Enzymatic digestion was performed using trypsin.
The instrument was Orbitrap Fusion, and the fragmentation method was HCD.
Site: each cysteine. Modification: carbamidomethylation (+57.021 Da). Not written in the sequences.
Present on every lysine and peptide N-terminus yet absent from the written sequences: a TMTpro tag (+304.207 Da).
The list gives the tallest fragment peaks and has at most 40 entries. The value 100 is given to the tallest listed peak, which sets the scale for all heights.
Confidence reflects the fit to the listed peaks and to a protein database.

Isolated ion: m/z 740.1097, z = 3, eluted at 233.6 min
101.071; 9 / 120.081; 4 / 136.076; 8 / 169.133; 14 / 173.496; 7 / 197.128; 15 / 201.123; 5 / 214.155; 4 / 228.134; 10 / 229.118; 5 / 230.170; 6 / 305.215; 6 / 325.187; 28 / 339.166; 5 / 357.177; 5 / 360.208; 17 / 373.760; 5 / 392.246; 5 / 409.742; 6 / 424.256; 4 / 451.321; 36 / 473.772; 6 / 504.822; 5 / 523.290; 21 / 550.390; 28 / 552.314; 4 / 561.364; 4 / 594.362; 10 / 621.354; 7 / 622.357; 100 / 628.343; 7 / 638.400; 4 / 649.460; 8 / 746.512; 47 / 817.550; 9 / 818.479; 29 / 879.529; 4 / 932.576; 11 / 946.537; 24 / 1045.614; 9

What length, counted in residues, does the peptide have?
Residues: 15.

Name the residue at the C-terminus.
The residue is lysine (K).

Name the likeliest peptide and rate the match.
SMVPVQVQLDAPVVK
Estimated probability: 0.99

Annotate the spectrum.
imm. Q 101.071, int(VP-CO) 169.133, int(VP) 197.128, int(LD-CO) 201.123, int(VQ) 228.134, int(LD) 229.118, whole tag 305.215, int(PVQ) 325.187, int(QLD) 357.177, y4^2 373.760, b1 392.246, int(VPVQ) 424.256, y1 451.321, b2 523.290, y2 550.390, int(PVQVQ) 552.314, a3 594.362, b3 622.357, y3 649.460, y4 746.512, y5 817.550, b5 818.479, y6 932.576, b6 946.537, b7 1045.614

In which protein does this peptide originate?
Regulator of chromosome condensation (Rcc1, Q8VE37), residues 162 to 176.

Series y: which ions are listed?
y1, y2, y3, y4, y5 and y6.